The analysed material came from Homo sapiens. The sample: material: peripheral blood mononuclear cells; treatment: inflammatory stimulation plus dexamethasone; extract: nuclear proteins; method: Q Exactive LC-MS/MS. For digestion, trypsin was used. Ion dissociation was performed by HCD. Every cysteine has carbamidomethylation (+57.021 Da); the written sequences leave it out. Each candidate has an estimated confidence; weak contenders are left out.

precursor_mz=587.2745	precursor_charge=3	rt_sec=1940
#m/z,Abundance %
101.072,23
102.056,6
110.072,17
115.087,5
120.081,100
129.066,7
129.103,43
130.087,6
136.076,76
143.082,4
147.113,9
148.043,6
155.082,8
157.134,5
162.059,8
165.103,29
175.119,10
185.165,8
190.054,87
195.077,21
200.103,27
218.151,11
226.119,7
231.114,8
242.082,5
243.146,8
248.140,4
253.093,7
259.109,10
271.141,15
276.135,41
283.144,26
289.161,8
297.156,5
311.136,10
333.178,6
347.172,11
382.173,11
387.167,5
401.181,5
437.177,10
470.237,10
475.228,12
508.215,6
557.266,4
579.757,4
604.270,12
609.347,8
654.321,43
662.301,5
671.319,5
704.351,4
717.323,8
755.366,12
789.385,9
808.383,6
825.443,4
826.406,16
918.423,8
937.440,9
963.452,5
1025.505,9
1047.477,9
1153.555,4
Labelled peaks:
101.072,imm Q
110.072,imm H
120.081,imm F
129.103,y1-H2O
130.087,y1-NH3
147.113,y1
162.059,a1
190.054,b1
200.103,int(AAG)
218.151,y2
271.141,int(QAA)
333.178,y3
347.172,int(FQA)
401.181,b3-CH4SO
437.177,int(PSHD)
470.237,y4
508.215,int(PSHDA)
557.266,y5
654.321,y6
671.319,b7-CH4SO
755.366,y7
826.406,y8
937.440,y9-NH3
1025.505,y10
1153.555,y12
Match: (+42.01)-M(+15.99)FQAAGAAQATPSHDAK, probability 99%
Modifications: acetylation on the N-terminus and oxidation on M1; Chemical formula: C74H114N22O26S; Mass error: +1.2 ppm; Matched intensity: 53%; Backbone bonds with an ion: 11 of 16; Observed mass: 1758.802 Da; Order not fixed by the main ion series: F2-A5, G6-A7, A8-Q9